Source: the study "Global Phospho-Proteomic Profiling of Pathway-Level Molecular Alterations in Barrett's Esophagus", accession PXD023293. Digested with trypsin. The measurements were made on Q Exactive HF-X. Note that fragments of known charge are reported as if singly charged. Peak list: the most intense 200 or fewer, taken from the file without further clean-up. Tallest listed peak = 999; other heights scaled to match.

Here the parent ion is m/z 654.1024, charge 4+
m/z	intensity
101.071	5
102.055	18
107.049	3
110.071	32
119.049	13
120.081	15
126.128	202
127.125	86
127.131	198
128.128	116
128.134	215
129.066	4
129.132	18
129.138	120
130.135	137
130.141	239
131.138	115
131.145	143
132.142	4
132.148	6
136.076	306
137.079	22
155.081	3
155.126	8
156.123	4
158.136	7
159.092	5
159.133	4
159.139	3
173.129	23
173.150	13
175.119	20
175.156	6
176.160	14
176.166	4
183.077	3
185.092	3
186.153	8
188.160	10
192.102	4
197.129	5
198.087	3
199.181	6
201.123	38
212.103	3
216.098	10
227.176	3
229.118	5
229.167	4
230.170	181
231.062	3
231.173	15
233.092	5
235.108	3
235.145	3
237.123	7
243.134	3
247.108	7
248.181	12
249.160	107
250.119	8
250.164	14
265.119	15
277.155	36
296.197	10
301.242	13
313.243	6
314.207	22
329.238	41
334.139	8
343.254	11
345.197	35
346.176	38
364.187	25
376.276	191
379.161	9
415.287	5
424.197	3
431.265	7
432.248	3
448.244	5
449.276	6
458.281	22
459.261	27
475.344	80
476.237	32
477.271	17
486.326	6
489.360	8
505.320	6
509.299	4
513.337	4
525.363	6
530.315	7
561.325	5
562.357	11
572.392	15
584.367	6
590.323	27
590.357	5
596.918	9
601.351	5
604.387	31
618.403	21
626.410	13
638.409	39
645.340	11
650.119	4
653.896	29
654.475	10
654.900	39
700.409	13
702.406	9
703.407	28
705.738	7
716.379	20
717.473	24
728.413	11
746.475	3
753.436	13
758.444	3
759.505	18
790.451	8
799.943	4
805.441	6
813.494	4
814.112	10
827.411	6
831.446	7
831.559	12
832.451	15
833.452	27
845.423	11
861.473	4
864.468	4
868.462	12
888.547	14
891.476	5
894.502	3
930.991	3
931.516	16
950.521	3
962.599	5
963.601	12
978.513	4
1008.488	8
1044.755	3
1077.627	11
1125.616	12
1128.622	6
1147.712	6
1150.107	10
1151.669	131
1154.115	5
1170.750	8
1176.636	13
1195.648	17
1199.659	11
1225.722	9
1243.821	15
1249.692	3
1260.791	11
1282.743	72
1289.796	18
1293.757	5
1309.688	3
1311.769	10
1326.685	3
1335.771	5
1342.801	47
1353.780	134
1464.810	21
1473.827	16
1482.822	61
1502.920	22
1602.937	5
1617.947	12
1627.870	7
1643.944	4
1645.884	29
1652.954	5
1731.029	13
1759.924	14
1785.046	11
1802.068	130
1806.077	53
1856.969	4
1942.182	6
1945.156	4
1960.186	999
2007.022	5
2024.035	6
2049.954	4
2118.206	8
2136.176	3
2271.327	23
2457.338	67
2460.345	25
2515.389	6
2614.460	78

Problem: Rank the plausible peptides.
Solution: YISLIYTNYEAGK[TMT6plex]DDYVK[TMT6plex]
Match confidence: confident, 99%

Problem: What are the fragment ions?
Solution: 136.076 -> imm Y, 130.141 -> reporter ion, 128.134 -> reporter ion, 126.128 -> reporter ion, 127.131 -> reporter ion, 376.276 -> y1, 230.170 -> intact tag, 131.145 -> reporter ion, 130.135 -> reporter ion, 1353.780 -> y8, 129.138 -> reporter ion, 128.128 -> reporter ion, 131.138 -> reporter ion, 249.160 -> a2, 127.125 -> reporter ion, 475.344 -> y2, 1282.743 -> y7, 1482.822 -> y9, 638.409 -> y3, 346.176 -> b3-H2O, 277.155 -> b2, 1645.884 -> y10, 459.261 -> b4-H2O, 364.187 -> b3, 137.079 -> imm Y iso1, 314.207 -> int(ISL), 1464.810 -> y9-H2O, 129.132 -> reporter ion, 102.055 -> imm E, 477.271 -> b4, 231.173 -> intact tag iso1, 250.164 -> a2 iso1, 1759.924 -> y11, 753.436 -> y4, 1125.616 -> y15^2+, 868.462 -> y5, 645.340 -> int(GK[TMT6plex]DD), 562.357 -> a5, 296.197 -> int(ISL-H2O), 1225.722 -> y6, 379.161 -> int(YTN), 530.315 -> int(GK[TMT6plex]D), 1627.870 -> y10-H2O, 2024.035 -> y13, 449.276 -> a4, 486.326 -> int(AGK[TMT6plex]), 132.148 -> reporter ion iso1, 1335.771 -> y8-H2O, 601.351 -> int(AGK[TMT6plex]D), 2007.022 -> y13-NH3, 590.357 -> b5, 864.468 -> b13-H2O^2+, 132.142 -> reporter ion iso1, 930.991 -> b14^2+

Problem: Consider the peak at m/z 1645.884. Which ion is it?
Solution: The peak at m/z 1645.884 belongs to y10, i.e. the last 10 residues (YEAGKDDYVK), charge 1+.

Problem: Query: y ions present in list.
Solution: y1, y2, y3, y4, y5, y6, y7, y8, y9, y10, y11, y13 and y15.

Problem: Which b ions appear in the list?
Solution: b2, b3, b4, b5 and b14.